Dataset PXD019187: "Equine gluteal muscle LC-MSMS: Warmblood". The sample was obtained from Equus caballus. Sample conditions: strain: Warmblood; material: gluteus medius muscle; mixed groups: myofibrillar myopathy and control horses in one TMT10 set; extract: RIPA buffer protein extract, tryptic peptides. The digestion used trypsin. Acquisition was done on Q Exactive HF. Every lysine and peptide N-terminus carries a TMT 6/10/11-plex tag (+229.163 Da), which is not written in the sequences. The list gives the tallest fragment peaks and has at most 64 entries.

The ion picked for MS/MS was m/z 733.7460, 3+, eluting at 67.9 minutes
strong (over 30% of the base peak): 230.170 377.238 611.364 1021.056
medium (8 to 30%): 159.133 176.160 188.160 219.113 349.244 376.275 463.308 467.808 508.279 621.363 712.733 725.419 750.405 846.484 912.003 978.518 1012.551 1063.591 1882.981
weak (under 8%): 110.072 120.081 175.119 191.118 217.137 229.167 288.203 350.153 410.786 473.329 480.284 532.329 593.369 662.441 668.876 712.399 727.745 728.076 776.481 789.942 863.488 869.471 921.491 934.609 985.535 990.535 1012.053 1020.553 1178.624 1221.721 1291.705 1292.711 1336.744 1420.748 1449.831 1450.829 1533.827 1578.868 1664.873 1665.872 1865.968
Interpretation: FMIELDGTENKSK, probability 0.99
Molecular formula: C89[13C]12H166N19[15N]3O29S
Mass error: -2.9 ppm
Bonds covered: 11 of 12
Taxon: Equus caballus
Observed mass: 2198.216 Da
Order not fixed by the main ion series: G7-T8
Fragment assignments:
120.081,Imm-F
230.170,cleaved tag
349.244,a1
376.275,y1
377.238,b1
410.786,y3 2+
463.308,y2
467.808,y4 2+
480.284,a2
508.279,b2
532.329,y5 2+
593.369,a3
611.364,y7 2+
621.363,b3
668.876,y8 2+
725.419,y9 2+
727.745,prec-H2O 3+
728.076,prec-NH3 3+
750.405,b4
789.942,y10 2+
846.484,y11 2+
863.488,b5
912.003,y12 2+
934.609,y4
978.518,b6
1221.721,y7
1336.744,y8
1449.831,y9
1450.829,y9 iso1
1578.868,y10